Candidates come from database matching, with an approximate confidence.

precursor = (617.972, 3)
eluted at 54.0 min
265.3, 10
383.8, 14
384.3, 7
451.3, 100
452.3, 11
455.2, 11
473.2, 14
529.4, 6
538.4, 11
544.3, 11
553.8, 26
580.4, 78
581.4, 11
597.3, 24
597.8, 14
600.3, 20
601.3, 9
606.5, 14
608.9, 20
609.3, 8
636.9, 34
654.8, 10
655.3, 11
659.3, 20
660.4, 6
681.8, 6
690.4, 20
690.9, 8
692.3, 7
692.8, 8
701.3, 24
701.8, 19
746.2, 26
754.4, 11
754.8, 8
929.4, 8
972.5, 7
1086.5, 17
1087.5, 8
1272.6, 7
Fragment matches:
y3 2+: 383.8
y1: 451.3
y1 isotope: 452.3
b6-H2O: 455.2
b6: 473.2
b7: 544.3
y6 2+: 553.8
y2: 580.4
y2 isotope: 581.4
y7 2+: 597.3
b13 2+: 636.9
y8 2+: 654.8
b8: 659.3
b8 isotope: 660.4
y9 2+: 690.4
b14-H2O 2+: 692.3
b14 2+: 701.3
y11 2+: 754.4
b11: 972.5
b12: 1086.5
b12 isotope: 1087.5
b13: 1272.6
Assignment: SGSIGAADSPENWEK(tmtpro)
Confidence: 0.99
Modifications: a TMTpro tag on K15; Molecular formula: C73[13C]7H123N19[15N]2O29; Calculated mass: 1850.8971 Da; Cleavages seen: 9 of 14; Protein: Abasic site processing protein HMCES (HMCES, Q96FZ2); Residues: 152-166; Organism: Homo sapiens; Observed mass: 1850.894 Da; Order not fixed by the main ion series: S1-I4, G5-A6, P10-E11

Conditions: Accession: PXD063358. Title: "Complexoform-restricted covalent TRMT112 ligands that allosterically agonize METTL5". Sampled organism(s): Homo sapiens. The sample: strain: Ramos; material: cells; extract: streptavidin enrichment of probe-labelled proteins (protein-directed ABPP); method: TMT multiplex, MS3, Orbitrap; multiplexed conditions: DMSO or competitors FWG-1A, FWG-1B, FWG-2A, FWG-2B (50 µM, 3 h) followed by alkyne probes FWG-3A, FWG-3B, FWG-4A, FWG-4B (10 µM, 1 h); fraction: 03. Protein digestion was performed with trypsin. Note that fragmentation was by CID. MS2 resolution: low (0.5 m/z tolerance).